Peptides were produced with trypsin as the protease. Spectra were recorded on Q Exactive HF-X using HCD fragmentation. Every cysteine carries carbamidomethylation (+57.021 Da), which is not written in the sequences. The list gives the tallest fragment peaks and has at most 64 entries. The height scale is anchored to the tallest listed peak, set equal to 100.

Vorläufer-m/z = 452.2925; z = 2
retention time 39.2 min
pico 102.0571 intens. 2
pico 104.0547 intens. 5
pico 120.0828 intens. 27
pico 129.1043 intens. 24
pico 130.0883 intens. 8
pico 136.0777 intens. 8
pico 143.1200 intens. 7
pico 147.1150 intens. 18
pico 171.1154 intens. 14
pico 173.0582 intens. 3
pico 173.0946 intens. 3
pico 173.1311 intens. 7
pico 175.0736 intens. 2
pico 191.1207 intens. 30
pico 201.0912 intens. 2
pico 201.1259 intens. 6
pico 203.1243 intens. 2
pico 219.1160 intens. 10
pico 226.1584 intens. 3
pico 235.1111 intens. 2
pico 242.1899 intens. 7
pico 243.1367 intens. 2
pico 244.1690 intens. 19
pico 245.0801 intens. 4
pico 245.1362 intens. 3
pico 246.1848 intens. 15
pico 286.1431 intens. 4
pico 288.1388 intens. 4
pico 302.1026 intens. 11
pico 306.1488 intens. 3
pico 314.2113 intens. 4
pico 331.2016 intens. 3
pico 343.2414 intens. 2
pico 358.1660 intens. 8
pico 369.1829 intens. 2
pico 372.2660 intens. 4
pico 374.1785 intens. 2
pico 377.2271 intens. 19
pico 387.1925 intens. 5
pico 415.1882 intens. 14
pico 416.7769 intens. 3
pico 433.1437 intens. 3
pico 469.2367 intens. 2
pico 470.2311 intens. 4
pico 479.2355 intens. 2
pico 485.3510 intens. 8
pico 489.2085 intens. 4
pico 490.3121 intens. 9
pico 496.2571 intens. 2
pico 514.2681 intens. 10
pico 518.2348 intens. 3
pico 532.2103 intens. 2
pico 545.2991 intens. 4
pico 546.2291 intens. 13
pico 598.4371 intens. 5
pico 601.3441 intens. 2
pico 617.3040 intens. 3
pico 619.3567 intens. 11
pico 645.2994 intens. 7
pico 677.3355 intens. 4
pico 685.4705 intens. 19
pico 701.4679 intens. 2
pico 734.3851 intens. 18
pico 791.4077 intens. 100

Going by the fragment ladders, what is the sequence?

The precursor's neutral mass is 902.570 Da, given m/z 452.2925 and charge 2+.

y ladder, starting at 19.018 for water plus a proton, read from the C-terminus:
y1 147.1150: +128.0972 = K
y2 244.1690: +97.0540 = P
y3 372.2660: +128.0970 = K
y4 485.3510: +113.0850 = L/I
y5 598.4371: +113.0861 = L/I
y6 685.4705: +87.0334 = S
Going from the last y ion to the whole peptide (MH+): 218.11 = a gap that fits A + F (order open)

b ladder, read from the N-terminal end, beginning with a proton (1.007):
b2 219.1160: +218.1087 = a gap that fits A + F (order open)
b3 306.1488: +87.0328 = S

So far the sequence reads [218.1087 Da]SLLKPK, with masses in place of the unread parts. Any L could be I.

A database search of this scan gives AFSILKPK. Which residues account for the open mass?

AF accounts for the 218.1087 gap (calc. 218.106).
Its calculated mass is 902.559 Da, and the precursor gives 902.570.

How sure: 95%
Annotation:
imm F: 120.0828
y1-H2O+: 129.1043
y1-NH3+: 130.0883
y1+: 147.1150
a2+: 191.1207
b2+: 219.1160
y2-H2O+: 226.1584
y2+: 244.1690
b3-H2O+: 288.1388
b3+: 306.1488
internal-SIL: 314.2113
y6++: 343.2414
y3+: 372.2660
y7++: 416.7769
y4+: 485.3510
y5+: 598.4371
y6+: 685.4705